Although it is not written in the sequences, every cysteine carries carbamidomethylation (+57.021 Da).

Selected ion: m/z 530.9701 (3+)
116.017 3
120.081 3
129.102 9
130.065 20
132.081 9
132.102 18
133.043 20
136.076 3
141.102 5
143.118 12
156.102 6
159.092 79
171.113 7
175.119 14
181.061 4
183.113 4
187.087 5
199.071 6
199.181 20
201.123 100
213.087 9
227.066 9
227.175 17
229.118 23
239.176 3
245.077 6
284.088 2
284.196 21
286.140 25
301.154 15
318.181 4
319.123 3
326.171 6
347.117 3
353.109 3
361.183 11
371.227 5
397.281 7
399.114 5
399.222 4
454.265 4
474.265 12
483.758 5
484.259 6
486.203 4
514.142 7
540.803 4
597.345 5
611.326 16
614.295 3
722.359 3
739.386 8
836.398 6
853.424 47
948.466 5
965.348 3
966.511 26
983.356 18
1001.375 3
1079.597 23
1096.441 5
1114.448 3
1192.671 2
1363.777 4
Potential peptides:
* DIGIILINQHIADR [99%]
Chemical formula: C70H119N21O21
Theoretical neutral mass: 1589.8889 Da
Precursor mass error: -0.3 ppm
Matched intensity: 55%
Bonds covered: 11 of 13
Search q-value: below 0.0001
Taxon: Sordaria macrospora
Residues the ladder does not order: D1-I2, A12-D13
Fragment annotation:
116.017 3 unknown
120.081 3 unknown
129.102 9 unknown
130.065 20 unknown
132.081 9 unknown
132.102 18 unknown
133.043 20 unknown
136.076 3 unknown
141.102 5 unknown
143.118 12 IG-CO internal
156.102 6 unknown
159.092 79 unknown
171.113 7 IG internal
175.119 14 y1
181.061 4 unknown
183.113 4 unknown
187.087 5 unknown
199.071 6 unknown
199.181 20 II-CO internal
201.123 100 a2
213.087 9 unknown
227.066 9 unknown
227.175 17 II internal
229.118 23 b2
239.176 3 unknown
245.077 6 unknown
284.088 2 unknown
284.196 21 IGI internal
286.140 25 b3
301.154 15 unknown
318.181 4 unknown
319.123 3 unknown
326.171 6 unknown
347.117 3 unknown
353.109 3 unknown
361.183 11 y3
371.227 5 a4
397.281 7 IGII internal
399.114 5 unknown
399.222 4 b4
454.265 4 unknown
474.265 12 y4
483.758 5 y8++
484.259 6 unknown
486.203 4 unknown
514.142 7 unknown
540.803 4 unknown
597.345 5 unknown
611.326 16 y5
614.295 3 unknown
722.359 3 y6-NH3
739.386 8 y6
836.398 6 y7-NH3
853.424 47 y7
948.466 5 unknown
965.348 3 unknown
966.511 26 y8
983.356 18 unknown
1001.375 3 unknown
1079.597 23 y9
1096.441 5 unknown
1114.448 3 unknown
1192.671 2 y10
1363.777 4 unknown

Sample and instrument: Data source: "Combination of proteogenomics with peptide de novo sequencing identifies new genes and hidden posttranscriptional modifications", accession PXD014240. The specimen is from Sordaria macrospora. Protein digestion was performed with trypsin.